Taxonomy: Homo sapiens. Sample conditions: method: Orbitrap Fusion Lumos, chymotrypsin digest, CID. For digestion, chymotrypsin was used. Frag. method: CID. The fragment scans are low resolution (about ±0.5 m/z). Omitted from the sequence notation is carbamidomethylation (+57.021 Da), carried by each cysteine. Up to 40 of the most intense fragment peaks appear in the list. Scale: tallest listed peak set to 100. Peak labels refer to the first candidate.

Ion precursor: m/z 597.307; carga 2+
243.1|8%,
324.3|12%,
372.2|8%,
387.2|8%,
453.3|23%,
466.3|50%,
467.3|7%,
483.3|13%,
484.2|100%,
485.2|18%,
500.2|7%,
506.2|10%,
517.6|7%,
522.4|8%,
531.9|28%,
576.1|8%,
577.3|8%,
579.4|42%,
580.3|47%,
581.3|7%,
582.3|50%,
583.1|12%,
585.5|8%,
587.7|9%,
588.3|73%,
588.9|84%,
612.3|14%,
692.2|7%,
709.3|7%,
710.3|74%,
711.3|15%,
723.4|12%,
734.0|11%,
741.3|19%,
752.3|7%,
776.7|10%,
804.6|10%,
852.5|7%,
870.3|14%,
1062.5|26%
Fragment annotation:
- 324.3: b3
- 387.2: y4
- 453.3: b4
- 484.2: y5
- 485.2: y5 isotope
- 582.3: b5
- 583.1: b5 isotope
- 588.3: precursor-18^2+
- 612.3: y6
- 692.2: b6-18
- 710.3: b6
- 711.3: b6 isotope
- 723.4: y7-18
- 741.3: y7
- 852.5: y8-18
- 870.3: y8
- 1062.5: b10
Proposed peptide: (pyro)-QVLEEQPPGTL [confident, 99%]
Formula: C53H84N12O19
Intensity explained: 54%
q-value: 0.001
Source protein: Protocadherin Fat 4 (FAT4, Q6V0I7)
Residues: 50-60